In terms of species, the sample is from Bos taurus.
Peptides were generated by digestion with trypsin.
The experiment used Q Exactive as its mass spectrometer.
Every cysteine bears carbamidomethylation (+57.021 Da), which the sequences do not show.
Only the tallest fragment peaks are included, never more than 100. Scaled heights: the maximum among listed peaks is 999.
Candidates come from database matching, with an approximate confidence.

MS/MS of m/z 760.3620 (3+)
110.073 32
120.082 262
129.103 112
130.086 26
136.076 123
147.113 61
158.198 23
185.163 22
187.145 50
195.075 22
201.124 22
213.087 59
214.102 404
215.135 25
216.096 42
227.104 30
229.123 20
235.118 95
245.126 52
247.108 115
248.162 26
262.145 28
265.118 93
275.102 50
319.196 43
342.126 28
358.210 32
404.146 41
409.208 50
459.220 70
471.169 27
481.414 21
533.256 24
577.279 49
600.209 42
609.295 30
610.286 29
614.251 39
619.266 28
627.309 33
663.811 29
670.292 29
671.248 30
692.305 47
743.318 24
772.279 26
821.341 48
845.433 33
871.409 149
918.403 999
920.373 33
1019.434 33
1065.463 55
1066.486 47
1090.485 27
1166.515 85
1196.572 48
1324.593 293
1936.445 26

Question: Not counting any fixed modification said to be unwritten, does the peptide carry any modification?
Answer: Negative.

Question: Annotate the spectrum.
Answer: 147.113: y1 +K, 248.162: y2 +T, 319.196: y3 +A, 577.279: y5 +EE, 692.305: y6 +D, 821.341: y7 +E, 918.403: y8 +P, 1065.463: y9 +F, 1166.515: y10 +T, 459.220: b4, 627.309: b6 +PA, 871.409: b8 +PF, 129.103: y1-H2O, 130.086: y1-NH3, 227.104: b2-NH3, 609.295: b6-H2O, 610.286: b6-NH3, 1196.572: b11-H2O, 216.096: internal NT, 245.126: internal PF, 342.126: internal PED, 358.210: internal PFI, 471.169: internal PEDE, 600.209: internal PEDEE, 671.248: internal PEDEEA, 120.082: Imm-F

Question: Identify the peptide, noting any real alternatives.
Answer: DKNTPAPFIETFPEDEEATK
Match probability: 99%
Other contenders: nothing close